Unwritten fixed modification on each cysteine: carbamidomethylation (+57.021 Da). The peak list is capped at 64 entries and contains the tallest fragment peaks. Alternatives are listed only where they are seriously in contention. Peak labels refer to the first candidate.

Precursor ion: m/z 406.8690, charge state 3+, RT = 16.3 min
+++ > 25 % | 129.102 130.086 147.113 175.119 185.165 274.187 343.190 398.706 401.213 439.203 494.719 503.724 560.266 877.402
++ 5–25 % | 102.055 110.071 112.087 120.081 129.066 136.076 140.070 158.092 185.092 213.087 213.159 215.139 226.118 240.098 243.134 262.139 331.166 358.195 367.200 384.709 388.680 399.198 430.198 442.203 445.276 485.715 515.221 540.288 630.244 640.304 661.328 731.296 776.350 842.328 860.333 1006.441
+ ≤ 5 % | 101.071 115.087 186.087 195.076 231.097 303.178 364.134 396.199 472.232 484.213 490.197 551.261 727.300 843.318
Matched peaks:
ion	m/z
y1 +K	147.11
y2 +D	262.14
y5 +REN	661.33
y5^2	331.17
y6 +N[Deamidated]	776.35
y6^2	388.68
y7 +T	877.40
y7^2	439.20
y8 +E	1006.44
y8^2	503.72
y9^2 +I	560.27
b2 +VI	213.16
y1-H2O	129.10
y1-NH3	130.09
y7-H2O^2	430.20
y8-H2O^2	494.72
y9-H2O^2	551.26
a2	185.17
internal-ET-H2O	213.09
internal-IE-CO	215.14
internal-ET	231.10
internal-IE	243.13
internal-N[Deamidated]REN	515.22
imm E	102.06
imm R-NH3	112.09
Top candidate: VIETN[Deamidated]RENDK - 98%
Modifications: deamidation on N5; Monoisotopic mass: 1217.5888 Da; Mass error: -3.0 ppm; Order not fixed by the main ion series: R6-N8

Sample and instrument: In terms of species, the sample is from Homo sapiens. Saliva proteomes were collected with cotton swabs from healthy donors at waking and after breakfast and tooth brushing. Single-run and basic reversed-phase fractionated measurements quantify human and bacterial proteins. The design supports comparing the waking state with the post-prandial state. Conditions of this sample: material: saliva; clinical group: healthy; fraction: 8. The digesting enzyme was trypsin. Acquired with HCD fragmentation.